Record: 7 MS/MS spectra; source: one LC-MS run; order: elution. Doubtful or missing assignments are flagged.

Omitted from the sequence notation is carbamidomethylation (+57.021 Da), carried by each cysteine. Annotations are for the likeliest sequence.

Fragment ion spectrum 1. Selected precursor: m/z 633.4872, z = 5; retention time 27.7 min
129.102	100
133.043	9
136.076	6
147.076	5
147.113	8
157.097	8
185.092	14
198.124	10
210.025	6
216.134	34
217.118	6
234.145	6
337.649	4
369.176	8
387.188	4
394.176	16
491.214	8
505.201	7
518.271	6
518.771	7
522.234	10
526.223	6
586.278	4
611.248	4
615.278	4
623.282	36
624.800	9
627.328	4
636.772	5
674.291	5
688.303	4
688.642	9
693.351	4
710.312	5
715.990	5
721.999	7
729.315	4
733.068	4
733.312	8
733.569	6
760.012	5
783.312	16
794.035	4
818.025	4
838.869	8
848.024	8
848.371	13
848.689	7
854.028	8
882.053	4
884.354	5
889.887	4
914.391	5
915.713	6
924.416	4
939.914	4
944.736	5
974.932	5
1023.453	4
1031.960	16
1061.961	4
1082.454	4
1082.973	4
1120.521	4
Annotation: 147.113 y1; 234.145 y2; 394.176 y3; 522.234 y4; 623.282 y5; 783.312 y6; 884.354 y7; 854.028 y22+++; 216.134 b2; 157.097 b3++; 721.999 b20+++; 760.012 b21+++; 129.102 y1-H2O; 217.118 y2-NH3; 505.201 y4-NH3; 198.124 b2-H2O; 387.188 int(PSTT); 133.043 imm C(cam)
Best candidate: SKPSTTPTSRCGFCNRPGATNTCTQCSK with an M+2 precursor
Estimated confidence: 90%
Alternative assignments: nothing close
Monoisotopic mass: 3160.3907 Da
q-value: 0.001
Order taken from the database: S1-K2, S4-T6, P7-T20

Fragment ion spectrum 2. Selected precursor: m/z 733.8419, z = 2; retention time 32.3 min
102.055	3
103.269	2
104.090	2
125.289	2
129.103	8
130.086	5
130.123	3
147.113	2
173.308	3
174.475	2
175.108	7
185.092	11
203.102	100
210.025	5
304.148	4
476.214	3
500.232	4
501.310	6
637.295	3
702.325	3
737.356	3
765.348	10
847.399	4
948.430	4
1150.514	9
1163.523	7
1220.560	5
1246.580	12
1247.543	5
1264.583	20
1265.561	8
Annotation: 304.148 y3; 702.325 y7; 203.102 b2; 765.348 b7; 1163.523 b11; 1264.583 b12; 185.092 b2-H2O; 1247.543 b12-NH3; 175.108 a2; 737.356 a7; 500.232 int(PTEAT); 102.055 imm E
Best candidate: TTNPDVHPTEATPS
Estimated confidence: 70%
Alternative assignments: something unlisted 30%

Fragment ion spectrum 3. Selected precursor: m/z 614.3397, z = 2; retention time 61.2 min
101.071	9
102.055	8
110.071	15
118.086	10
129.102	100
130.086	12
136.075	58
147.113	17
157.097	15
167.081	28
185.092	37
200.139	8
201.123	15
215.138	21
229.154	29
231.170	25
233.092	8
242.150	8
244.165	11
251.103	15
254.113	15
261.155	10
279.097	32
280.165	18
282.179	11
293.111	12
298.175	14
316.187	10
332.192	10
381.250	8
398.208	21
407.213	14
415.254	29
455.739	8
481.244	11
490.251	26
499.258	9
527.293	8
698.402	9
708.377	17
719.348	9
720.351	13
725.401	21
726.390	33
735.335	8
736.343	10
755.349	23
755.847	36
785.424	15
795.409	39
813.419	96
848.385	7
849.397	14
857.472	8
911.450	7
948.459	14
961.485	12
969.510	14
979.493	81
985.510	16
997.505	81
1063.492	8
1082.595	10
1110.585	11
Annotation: 118.086 y1; 231.170 y2; 415.254 y4; 527.293 b4; 726.390 b6; 813.419 b7; 407.213 b7++; 455.739 b8++; 997.505 b9; 499.258 b9++; 1110.585 b10; 708.377 b6-H2O; 795.409 b7-H2O; 398.208 b7-H2O++; 979.493 b9-H2O; 490.251 b9-H2O++; 102.055 a1; 215.138 a2; 785.424 a7; 969.510 a9; 1082.595 a10; 157.097 int(SP-CO); 167.081 int(SP-H2O); 185.092 int(SP); 201.123 int(SI); 242.150 int(LQ); 280.165 int(PSI-H2O); 298.175 int(PSI); 101.071 imm Q
Best candidate: ELQRQASPSIV
Estimated confidence: 99%
Alternative assignments: nothing close
Monoisotopic mass: 1226.6619 Da
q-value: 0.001
Peptide ends: one end was not made by the enzyme
Order taken from the database: E1-R4, Q5-A6

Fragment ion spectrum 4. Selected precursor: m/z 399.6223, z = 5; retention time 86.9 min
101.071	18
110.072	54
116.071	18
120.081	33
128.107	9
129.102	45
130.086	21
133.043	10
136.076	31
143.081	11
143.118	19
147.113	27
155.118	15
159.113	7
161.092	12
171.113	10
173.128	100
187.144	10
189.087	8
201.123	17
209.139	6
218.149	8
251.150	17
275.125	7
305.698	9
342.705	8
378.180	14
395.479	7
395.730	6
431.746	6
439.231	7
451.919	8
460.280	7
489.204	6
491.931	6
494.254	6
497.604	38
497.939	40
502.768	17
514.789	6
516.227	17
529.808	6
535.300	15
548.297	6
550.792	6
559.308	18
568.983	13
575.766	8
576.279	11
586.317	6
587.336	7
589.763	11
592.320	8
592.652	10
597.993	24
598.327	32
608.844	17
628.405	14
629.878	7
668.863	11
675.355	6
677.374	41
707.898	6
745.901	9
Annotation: 147.113 y1; 218.149 y2; 378.180 y3; 502.768 y8++; 559.308 y9++; 608.844 y10++; 677.374 y11++; 451.919 y11+++; 745.901 y12++; 497.604 y12+++; 535.300 y13+++; 568.983 y14+++; 597.993 y15+++; 201.123 b2; 592.320 b15+++; 129.102 y1-H2O; 130.086 y1-NH3; 494.254 y8-NH3++; 550.792 y9-NH3++; 668.863 y11-NH3++; 173.128 a2; 161.092 int(ST-CO); 189.087 int(ST); 251.150 int(LH); 275.125 int(HH); 439.231 int(STLH); 101.071 imm Q; 110.072 imm H; 133.043 imm C(cam); 497.939 y12+++ isotope; 592.652 b15+++ isotope; 598.327 y15+++ isotope
Best candidate: TVSTLHHVLQRTIQCAK with an M+2 precursor
Estimated confidence: 99%
Alternative assignments: nothing close
Monoisotopic mass: 1991.0735 Da
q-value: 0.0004
Order taken from the database: T1-V2, Q10-Q14

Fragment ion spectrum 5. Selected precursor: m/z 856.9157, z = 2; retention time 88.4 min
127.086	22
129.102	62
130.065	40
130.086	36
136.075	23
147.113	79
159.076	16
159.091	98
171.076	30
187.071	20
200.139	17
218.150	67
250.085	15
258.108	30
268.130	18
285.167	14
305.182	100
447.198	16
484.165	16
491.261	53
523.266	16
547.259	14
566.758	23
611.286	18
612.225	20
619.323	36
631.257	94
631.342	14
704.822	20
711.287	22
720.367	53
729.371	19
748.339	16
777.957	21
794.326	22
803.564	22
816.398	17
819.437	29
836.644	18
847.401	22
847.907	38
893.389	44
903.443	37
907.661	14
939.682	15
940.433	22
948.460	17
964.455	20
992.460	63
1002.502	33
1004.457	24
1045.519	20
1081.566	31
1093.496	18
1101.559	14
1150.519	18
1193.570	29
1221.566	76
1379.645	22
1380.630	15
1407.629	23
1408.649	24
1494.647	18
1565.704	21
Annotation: 147.113 y1; 218.150 y2; 305.182 y3; 491.261 y4; 619.323 y6; 720.367 y7; 819.437 y8; 1081.566 y10; 285.167 b3; 631.257 b6; 794.326 b7; 893.389 b8; 447.198 b8++; 992.460 b9; 1093.496 b10; 547.259 b10++; 1150.519 b11; 1221.566 b12; 611.286 b12++; 1407.629 b13; 1565.704 b15; 129.102 y1-H2O; 130.086 y1-NH3; 200.139 y2-H2O; 566.758 b11-H2O++; 1193.570 a12; 1379.645 a13; 847.401 parent-H2O++; 847.907 parent-NH3++; 159.076 int(TG); 187.071 int(AD); 136.075 imm Y; 159.091 imm W
Best candidate: AGRCADYVVTGAWSAK with an M+1 precursor
Estimated confidence: 99%
Alternative assignments: nothing close
Monoisotopic mass: 1710.8148 Da
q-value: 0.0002
Order taken from the database: A1-R3, C4-D6

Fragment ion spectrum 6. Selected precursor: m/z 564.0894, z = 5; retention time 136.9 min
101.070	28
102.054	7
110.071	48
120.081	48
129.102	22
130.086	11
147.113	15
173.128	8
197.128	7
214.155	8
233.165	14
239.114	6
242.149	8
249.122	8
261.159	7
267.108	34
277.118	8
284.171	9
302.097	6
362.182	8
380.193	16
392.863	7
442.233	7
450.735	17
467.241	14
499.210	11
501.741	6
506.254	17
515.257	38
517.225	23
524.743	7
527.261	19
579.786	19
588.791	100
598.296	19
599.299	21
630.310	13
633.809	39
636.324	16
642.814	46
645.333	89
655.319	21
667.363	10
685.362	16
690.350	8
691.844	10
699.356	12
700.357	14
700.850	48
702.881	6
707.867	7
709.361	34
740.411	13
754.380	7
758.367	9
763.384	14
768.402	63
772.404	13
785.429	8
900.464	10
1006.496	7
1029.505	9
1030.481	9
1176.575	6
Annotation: 147.113 y1; 284.171 y2; 772.404 y7; 900.464 y8; 450.735 y8++; 1029.505 y9; 515.257 y9++; 1176.575 y10; 588.791 y10++; 392.863 y10+++; 645.333 y11++; 709.361 y12++; 267.108 b2; 380.193 b3; 527.261 b4; 598.296 b5; 655.319 b6; 768.402 b7; 599.299 b11++; 642.814 b12++; 699.356 b13++; 763.384 b14++; 129.102 y1-H2O; 130.086 y1-NH3; 667.363 y6-H2O; 506.254 y9-H2O++; 579.786 y10-H2O++; 636.324 y11-H2O++; 700.357 y12-H2O++; 700.850 y12-NH3++; 362.182 b3-H2O; 633.809 b12-H2O++; 690.350 b13-H2O++; 754.380 b14-H2O++; 239.114 a2; 740.411 a7; 214.155 int(LQ-CO); 233.165 int(LF-CO); 242.149 int(LQ); 249.122 int(FE-CO); 261.159 int(LF); 277.118 int(FE); 302.097 int(DGE); 101.070 imm Q; 102.054 imm E; 110.071 imm H; 120.081 imm F
Best candidate: HELFAGIKDGESLQLFEQSSRSAHK with an M+2 precursor
Estimated confidence: 99%
Alternative assignments: nothing close
Monoisotopic mass: 2813.4097 Da
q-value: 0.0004
Order taken from the database: H1-E2, K8-E11, S19-A23

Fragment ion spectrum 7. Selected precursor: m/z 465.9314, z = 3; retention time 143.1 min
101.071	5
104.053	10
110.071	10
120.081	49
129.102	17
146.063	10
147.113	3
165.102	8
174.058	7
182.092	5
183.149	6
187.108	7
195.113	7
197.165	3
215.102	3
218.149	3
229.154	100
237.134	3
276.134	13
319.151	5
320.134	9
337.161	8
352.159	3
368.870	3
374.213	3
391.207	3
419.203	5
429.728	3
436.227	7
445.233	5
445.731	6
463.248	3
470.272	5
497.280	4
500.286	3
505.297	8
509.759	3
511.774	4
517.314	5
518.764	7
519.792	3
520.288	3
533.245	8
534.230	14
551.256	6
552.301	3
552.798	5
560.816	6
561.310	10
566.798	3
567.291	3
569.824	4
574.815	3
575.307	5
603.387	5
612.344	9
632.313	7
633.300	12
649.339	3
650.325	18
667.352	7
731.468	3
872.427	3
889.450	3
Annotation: 229.154 y2; 337.161 b3; 436.227 b4; 551.256 b5; 276.134 b5++; 650.325 b6; 463.248 b8++; 182.092 b2-H2O; 319.151 b3-H2O; 320.134 b3-NH3; 419.203 b4-NH3; 533.245 b5-H2O; 534.230 b5-NH3; 632.313 b6-H2O; 633.300 b6-NH3; 518.764 b9-NH3++; 574.815 b10-H2O++; 575.307 b10-NH3++; 101.071 a1; 187.108 int(VD-CO); 215.102 int(VD); 237.134 int(HV); 352.159 int(HVD); 517.314 int(KFQL); 110.071 imm H; 120.081 imm F
Best candidate: QAHVDVKFQLPI with an M+1 precursor
Estimated confidence: 99%
Alternative assignments: nothing close
Monoisotopic mass: 1393.7718 Da
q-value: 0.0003
Order taken from the database: Q1-H3, K7-F8, Q9-L10, P11-I12

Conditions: Species of origin: Homo sapiens. Sample details: material: brain; extract: sarkosyl-insoluble fraction; method: label-free LC-MS/MS, Q Exactive Plus. Digestion of the proteins employed trypsin. Fragmentation by HCD.